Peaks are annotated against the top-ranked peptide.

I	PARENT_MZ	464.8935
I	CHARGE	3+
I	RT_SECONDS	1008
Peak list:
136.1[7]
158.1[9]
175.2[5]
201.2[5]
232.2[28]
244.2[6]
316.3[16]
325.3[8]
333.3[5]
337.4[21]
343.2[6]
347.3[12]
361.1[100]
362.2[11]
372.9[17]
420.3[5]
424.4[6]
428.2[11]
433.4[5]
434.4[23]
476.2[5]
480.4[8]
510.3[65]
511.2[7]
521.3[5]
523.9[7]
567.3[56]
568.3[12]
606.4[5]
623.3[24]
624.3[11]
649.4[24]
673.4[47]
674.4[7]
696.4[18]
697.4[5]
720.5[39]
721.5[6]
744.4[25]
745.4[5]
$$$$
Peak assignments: 175.2 (y1 +R) | 232.2 (y2 +G) | 347.3 (y3 +D) | 510.3 (y4 +Y) | 673.4 (y5 +Y) | 337.4 (y5++) | 744.4 (y6 +A) | 372.9 (y6++) | 480.4 (y8++ +SQ) | 434.4 (b1 +[iTRAQ8plex]-E) | 521.3 (b2 +S) | 649.4 (b3 +Q) | 325.3 (b3++) | 720.5 (b4 +A) | 361.1 (b4++) | 523.9 (b6++ +YY) | 158.1 (y1-NH3) | 433.4 (b5-H2O++) | 136.1 (imm Y) | 511.2 (y4 iso1) | 674.4 (y5 iso1) | 721.5 (b4 iso1) | 745.4 (y6 iso1)
Top candidate: [iTRAQ8plex]-ESQAYYDGR
Confidence: very strong
Elemental formula: C53[13C]7H89N16[15N]O21; Mass error: -2.7 ppm; Matched intensity: 70%; Bonds covered: 8 of 8; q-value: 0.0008; Protein: Major prion protein (Prnp, P13852); Protein positions: 221-229; Measured neutral mass: 1391.659 Da; Residues whose order the peaks leave open: none

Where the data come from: Sample organism: Rattus rattus. The sample: material: INS-1E insulinoma cells; strain: INS-1E. Protease for the digest: trypsin. These are CID spectra acquired on LTQ Orbitrap Velos. Low-resolution MS/MS; allow 0.5 m/z on fragment masses.